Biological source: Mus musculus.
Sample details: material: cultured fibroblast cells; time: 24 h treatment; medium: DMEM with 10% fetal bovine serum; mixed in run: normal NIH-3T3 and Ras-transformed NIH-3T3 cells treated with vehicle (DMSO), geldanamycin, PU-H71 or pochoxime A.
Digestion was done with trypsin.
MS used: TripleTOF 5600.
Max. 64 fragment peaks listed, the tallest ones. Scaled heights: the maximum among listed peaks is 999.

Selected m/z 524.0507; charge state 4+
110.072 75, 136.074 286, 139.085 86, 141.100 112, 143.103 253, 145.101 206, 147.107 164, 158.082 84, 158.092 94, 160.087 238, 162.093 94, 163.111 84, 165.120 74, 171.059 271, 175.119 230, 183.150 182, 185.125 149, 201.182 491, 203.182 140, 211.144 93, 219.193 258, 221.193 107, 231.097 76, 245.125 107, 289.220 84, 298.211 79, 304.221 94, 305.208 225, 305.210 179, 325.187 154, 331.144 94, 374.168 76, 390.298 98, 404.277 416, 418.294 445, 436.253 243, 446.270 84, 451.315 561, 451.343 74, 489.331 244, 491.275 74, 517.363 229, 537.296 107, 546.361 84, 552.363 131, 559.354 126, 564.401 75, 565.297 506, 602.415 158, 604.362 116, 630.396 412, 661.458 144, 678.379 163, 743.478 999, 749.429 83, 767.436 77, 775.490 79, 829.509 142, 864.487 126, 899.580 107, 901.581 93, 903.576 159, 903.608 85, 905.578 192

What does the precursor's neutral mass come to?
Multiplying (m/z − 1.00728) by 4 gives a neutral mass of 2092.174 Da.

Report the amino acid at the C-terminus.
The residue is lysine (K).

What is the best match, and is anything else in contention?
(itraq8)-MEIATEEPLNPIK(itraq8) - 0.99

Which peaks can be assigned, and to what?
tag ion at 305.210, b1 at 436.253, y1 at 451.315, a2 at 537.296, y2 at 564.401, b2 at 565.297, y3 at 661.458, b3 at 678.379, b4 at 749.429, y4 at 775.490
Apparently also in the isolation window: (itraq8)-LALLASR, charge 2, m/z 524.34; its peaks: y1 at 175.119, y4 at 446.270, b2 at 489.331, y5 at 559.354, b3 at 602.415, y6 at 630.396